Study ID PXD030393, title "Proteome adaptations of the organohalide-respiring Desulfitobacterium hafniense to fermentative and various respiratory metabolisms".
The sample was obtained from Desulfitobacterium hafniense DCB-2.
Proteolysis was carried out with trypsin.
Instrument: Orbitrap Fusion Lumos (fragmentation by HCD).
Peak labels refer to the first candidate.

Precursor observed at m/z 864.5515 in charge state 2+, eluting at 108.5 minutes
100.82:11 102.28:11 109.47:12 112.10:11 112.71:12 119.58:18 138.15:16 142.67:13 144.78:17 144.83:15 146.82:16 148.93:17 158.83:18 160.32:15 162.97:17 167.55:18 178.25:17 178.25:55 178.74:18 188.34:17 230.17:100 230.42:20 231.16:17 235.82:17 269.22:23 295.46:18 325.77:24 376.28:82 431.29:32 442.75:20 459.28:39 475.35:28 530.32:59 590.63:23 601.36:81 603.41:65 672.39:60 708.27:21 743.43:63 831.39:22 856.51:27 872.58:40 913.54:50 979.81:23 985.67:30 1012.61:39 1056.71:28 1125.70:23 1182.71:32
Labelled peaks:
- 230.17: whole tag
- 376.28: y1
- 431.29: a3
- 459.28: b3
- 475.35: y2
- 530.32: b4
- 601.36: b5
- 603.41: y4
- 672.39: b6
- 743.43: b7
- 856.51: b8
- 872.58: y7
- 913.54: b9
- 985.67: y8
- 1012.61: b10
- 1056.71: y9
- 1125.70: b11
- 1182.71: b12
Candidate: [+229.1629]-TGAAAAALGVLGAVK[+229.1629]
Confidence: confident, 99%
Close rivals: n/a
Modified residues: a TMT 6/10/11-plex tag on the N-terminus and a TMT 6/10/11-plex tag on K15
Elemental formula: C72[13C]8H140N18[15N]2O21
Calculated monoisotopic mass: 1727.0711 Da
Precursor mass error: +10.0 ppm
Share of listed intensity explained: 61%
Cleavages seen: 12 of 14
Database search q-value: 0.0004
Protein's organism: Desulfitobacterium hafniense
Precursor neutral mass: 1727.088 Da